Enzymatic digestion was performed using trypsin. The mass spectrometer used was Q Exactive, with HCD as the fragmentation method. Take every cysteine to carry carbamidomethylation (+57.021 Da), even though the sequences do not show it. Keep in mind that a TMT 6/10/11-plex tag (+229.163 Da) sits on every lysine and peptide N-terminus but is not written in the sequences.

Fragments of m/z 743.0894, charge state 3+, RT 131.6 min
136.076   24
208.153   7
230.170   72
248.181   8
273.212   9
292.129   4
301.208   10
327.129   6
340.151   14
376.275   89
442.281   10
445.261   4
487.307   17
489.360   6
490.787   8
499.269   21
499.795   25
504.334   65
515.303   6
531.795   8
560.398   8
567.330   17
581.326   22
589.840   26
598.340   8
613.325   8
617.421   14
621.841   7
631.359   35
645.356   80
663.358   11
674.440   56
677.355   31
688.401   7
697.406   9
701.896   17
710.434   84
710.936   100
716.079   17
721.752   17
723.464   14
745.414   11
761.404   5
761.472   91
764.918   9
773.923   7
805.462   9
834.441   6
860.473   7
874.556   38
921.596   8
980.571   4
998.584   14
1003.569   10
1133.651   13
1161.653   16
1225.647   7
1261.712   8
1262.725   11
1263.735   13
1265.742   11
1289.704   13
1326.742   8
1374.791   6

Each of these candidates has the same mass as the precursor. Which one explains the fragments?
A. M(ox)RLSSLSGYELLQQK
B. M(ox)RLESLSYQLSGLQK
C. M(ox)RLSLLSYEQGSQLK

(B)
b and y ions with a match: 2 for A, 10 for B and 5 for C.

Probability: 99%
Matched peaks:
ion	m/z
immonium Y	136.076
intact tag	230.170
y1	376.275
y2-NH3	487.307
y2	504.334
b7++	531.795
b8++	613.325
y3	617.421
y4	674.440
b9++	677.355
p-CH4SO+++	721.752
y5	761.472
y6	874.556
b7-CH4SO	998.584
b8-CH4SO	1161.653
b8	1225.647
b9-CH4SO	1289.704